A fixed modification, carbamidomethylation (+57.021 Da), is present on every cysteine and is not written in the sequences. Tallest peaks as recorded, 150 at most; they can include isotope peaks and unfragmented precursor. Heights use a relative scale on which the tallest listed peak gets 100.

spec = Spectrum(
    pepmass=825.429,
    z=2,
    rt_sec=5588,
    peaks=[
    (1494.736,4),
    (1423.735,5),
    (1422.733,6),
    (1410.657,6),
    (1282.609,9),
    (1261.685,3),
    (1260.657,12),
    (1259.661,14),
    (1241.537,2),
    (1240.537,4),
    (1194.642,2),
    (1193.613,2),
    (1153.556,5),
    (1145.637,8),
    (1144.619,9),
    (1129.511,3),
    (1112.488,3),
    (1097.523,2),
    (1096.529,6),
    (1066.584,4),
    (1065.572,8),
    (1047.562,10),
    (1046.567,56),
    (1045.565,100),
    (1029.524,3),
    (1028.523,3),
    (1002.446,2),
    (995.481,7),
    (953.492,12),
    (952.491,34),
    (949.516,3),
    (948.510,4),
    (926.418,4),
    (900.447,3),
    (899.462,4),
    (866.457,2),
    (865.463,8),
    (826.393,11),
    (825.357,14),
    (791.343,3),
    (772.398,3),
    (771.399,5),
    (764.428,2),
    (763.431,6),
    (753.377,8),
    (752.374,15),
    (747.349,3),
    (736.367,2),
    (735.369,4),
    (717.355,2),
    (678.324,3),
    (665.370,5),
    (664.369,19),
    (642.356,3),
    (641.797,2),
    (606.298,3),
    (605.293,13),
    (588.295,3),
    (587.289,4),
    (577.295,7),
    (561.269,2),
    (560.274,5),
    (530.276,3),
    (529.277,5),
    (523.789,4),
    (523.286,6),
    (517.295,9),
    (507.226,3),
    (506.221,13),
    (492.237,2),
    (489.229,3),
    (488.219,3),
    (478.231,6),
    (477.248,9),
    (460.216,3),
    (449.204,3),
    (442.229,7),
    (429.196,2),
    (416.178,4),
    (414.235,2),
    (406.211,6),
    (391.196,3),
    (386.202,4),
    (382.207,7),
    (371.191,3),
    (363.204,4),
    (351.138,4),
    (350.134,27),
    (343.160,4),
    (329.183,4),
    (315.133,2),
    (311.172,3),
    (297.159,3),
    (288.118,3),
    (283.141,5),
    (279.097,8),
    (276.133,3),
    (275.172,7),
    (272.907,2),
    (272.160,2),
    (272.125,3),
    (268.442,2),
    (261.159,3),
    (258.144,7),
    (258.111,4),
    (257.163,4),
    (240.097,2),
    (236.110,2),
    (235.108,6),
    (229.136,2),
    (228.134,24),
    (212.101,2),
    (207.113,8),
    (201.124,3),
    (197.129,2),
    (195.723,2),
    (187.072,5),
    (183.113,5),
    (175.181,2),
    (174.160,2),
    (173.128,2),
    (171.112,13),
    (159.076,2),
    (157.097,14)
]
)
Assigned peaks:
- 157.097: b2+
- 197.129: int. VP
- 207.113: int. AY-CO
- 212.101: int. PN
- 228.134: b3+
- 229.136: b3+ iso1
- 235.108: int. AY
- 236.110: int. AY iso1
- 258.144: y2-NH3+
- 261.159: int. FL
- 275.172: y2+
- 279.097: int. YD
- 283.141: int. PNA
- 311.172: int. VPN
- 350.134: int. AYD
- 351.138: int. AYD iso1
- 363.204: a4+
- 371.191: int. LEQ
- 382.207: int. VPNA
- 386.202: y3-H2O+
- 391.196: b4+
- 449.204: int. VAYD
- 478.231: a5+
- 488.219: b5-H2O+
- 506.221: b5+
- 507.226: b5+ iso1
- 517.295: y4+
- 523.286: y9++
- 523.789: y9++ iso1
- 529.277: int. PNAVF
- 530.276: int. PNAVF iso1
- 577.295: a6+
- 587.289: b6-H2O+
- 588.295: b6-H2O+ iso1
- 605.293: b6+
- 606.298: b6+ iso1
- 642.356: int. PNAVFL
- 664.369: y5+
- 665.370: y5+ iso1
- 763.431: y6+
- 764.428: y6+ iso1
- 948.510: y8+
- 949.516: y8+ iso1
- 1028.523: y9-NH3+
- 1029.524: y9-NH3+ iso1
- 1045.565: y9+
- 1046.567: y9+ iso1
- 1047.562: y9+ iso2
- 1144.619: y10+
- 1259.661: y11+
- 1260.657: y11+ iso1
- 1422.733: y12+
- 1423.735: y12+ iso1
Sequences that fit:
#1 GVAYDVPNAVFLEQK (confidence 99%)
Chemical formula: C76H116N18O23; Explained intensity: 59%; Cleavages seen: 10 of 14; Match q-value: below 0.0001; Taxon: Cricetulus griseus; Neutral mass: 1648.843 Da
Likely also present: AVTGYKDPYTGEQISLFQAMQK [z=3] - b2+ 171.112, b3+ 272.160, b4+ 329.183, y3+ 406.211, y4+ 477.248, b7+ 735.369, y6+ 752.374, y7+ 865.463, y8+ 952.491, b9+ 995.481, y9+ 1065.572, b10+ 1096.529, b11+ 1153.556, b13+ 1410.657

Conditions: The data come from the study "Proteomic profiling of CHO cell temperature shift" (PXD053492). Sample origin: Cricetulus griseus. The sample: strain: CHO-K1 (monoclonal antibody producing); material: cells; medium: SFM-II; treatment: temperature shift to 31 °C. The digesting enzyme was trypsin. Acquired on Orbitrap Eclipse with HCD.